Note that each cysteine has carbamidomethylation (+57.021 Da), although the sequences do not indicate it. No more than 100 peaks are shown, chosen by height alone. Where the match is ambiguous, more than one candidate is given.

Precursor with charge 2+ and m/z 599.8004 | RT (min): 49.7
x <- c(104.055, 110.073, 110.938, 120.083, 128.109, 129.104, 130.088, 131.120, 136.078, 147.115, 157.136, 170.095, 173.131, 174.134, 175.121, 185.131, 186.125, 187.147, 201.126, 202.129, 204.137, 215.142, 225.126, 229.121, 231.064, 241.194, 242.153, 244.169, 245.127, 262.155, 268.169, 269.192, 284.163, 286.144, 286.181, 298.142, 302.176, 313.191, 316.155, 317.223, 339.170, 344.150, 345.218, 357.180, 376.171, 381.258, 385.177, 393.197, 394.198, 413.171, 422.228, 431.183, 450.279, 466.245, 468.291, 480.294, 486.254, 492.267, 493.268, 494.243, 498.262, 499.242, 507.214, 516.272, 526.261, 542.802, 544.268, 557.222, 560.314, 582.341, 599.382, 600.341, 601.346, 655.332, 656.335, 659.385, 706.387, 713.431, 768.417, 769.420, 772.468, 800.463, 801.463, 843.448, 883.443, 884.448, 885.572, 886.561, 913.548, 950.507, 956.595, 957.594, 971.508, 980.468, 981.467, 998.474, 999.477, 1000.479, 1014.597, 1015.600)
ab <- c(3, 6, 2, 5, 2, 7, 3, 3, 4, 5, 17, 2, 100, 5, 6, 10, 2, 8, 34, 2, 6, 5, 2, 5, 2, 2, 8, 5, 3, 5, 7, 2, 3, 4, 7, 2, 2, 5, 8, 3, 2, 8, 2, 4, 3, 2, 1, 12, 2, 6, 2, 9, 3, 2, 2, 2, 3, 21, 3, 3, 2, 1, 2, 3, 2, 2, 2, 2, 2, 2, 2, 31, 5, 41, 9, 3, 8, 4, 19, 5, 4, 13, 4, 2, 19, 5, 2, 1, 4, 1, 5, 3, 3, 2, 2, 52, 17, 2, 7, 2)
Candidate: SLDDLYVMSR
Match confidence: very strong
PTMs: none; Elemental formula: C51H83N13O18S; Theoretical neutral mass: 1197.5700 Da; Precursor error: +13.6 ppm; Explained intensity: 61%; Backbone bonds with an ion: 8 of 9; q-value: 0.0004; Taxon: Carnobacterium divergens; Observed mass: 1197.586 Da; Residues whose order the peaks leave open: S1-L2
Ions assigned:
175.121: y1
262.155: y2
393.197: y3
492.267: y4
655.332: y5
768.417: y6
883.443: y7
998.474: y8
201.126: b2
316.155: b3
431.183: b4
544.268: b5
245.127: y2-NH3
376.171: y3-NH3
980.468: y8-H2O
298.142: b3-H2O
413.171: b4-H2O
526.261: b5-H2O
173.131: a2
516.272: a5
229.121: LD internal
231.064: DD internal
344.150: LDD internal
507.214: DDLY internal
104.055: M immonium
136.078: Y immonium
174.134: a2 isotope
202.129: b2 isotope
394.198: y3 isotope
493.268: y4 isotope
656.335: y5 isotope
769.420: y6 isotope
884.448: y7 isotope
981.467: y8-H2O isotope
999.477: y8 isotope
1000.479: y8 2nd isotope
Probably mixed in: AITLSIPGTTPK/2 at m/z 599.87, with y1 147.115, b2 185.131, y2 244.169, b3 286.181, y3 345.218, b6 599.382, y6 600.341, y7 713.431, y8 800.463, y9 913.548, y10 1014.597

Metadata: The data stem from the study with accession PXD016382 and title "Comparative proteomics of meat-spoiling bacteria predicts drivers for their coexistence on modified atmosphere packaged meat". Recorded for this sample: material: bacterial cells; medium: meat simulation medium; time: exponential growth phase. Digestion enzyme: trypsin. How were the spectra acquired? On Q Exactive HF-X, using HCD.